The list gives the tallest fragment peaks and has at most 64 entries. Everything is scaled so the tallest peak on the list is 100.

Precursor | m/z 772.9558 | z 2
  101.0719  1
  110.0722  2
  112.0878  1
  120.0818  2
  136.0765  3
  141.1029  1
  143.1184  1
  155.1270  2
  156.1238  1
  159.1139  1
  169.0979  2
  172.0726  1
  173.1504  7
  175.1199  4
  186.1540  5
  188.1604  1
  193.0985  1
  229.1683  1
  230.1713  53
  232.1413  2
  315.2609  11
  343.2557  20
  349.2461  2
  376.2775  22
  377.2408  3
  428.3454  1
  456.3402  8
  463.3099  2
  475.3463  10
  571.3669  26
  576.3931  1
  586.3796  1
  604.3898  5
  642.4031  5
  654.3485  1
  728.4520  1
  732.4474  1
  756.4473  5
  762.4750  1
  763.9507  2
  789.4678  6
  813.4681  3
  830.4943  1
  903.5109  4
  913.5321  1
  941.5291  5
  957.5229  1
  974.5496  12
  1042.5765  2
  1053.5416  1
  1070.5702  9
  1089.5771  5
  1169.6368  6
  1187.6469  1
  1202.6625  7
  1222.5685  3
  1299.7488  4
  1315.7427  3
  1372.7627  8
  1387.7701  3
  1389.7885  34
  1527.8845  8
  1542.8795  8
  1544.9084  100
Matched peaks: 376.2775 -> y1 +K[+229.1629] | 475.3463 -> y2 +V | 604.3898 -> y3 +E | 732.4474 -> y4 +Q | 789.4678 -> y5 +G | 903.5109 -> y6 +N | 974.5496 -> y7 +A | 1089.5771 -> y8 +D | 1202.6625 -> y9 +L | 343.2557 -> b1 +[+229.1629]-L | 456.3402 -> b2 +L | 571.3669 -> b3 +D | 642.4031 -> b4 +A | 756.4473 -> b5 +N | 813.4681 -> b6 +G | 941.5291 -> b7 +Q | 1070.5702 -> b8 +E | 1169.6368 -> b9 +V | 586.3796 -> y3-H2O | 957.5229 -> y7-NH3 | 1053.5416 -> b8-NH3 | 315.2609 -> a1 | 428.3454 -> a2 | 728.4520 -> a5 | 913.5321 -> a7 | 1042.5765 -> a8 | 763.9507 -> parent-H2O++ | 1544.9084 -> parent | 101.0719 -> Q immonium | 230.1713 -> whole tag
ID: [+229.1629]-LLDANGQEVK[+229.1629] 0.99
Mass error: -0.3 ppm | Share of listed intensity explained: 73%

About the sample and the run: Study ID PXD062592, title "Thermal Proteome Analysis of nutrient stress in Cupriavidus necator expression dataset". Source organism: Cupriavidus necator H16. The study examines how Cupriavidus necator H16 responds to nitrogen limitation, which induces PHA bioplastic production. Cells were grown 48 h in minimal gluconate medium with full or limited ammonium. They were compared by expression proteomics and by TMT-labelled thermal proteome profiling of intact cells across a heat gradient. Recorded for this sample: strain: H16; material: cells. Digest: trypsin. Acquisition instrument: Q Exactive. Processing: isotope clusters collapsed and converted to charge 1; other peaks left as measured.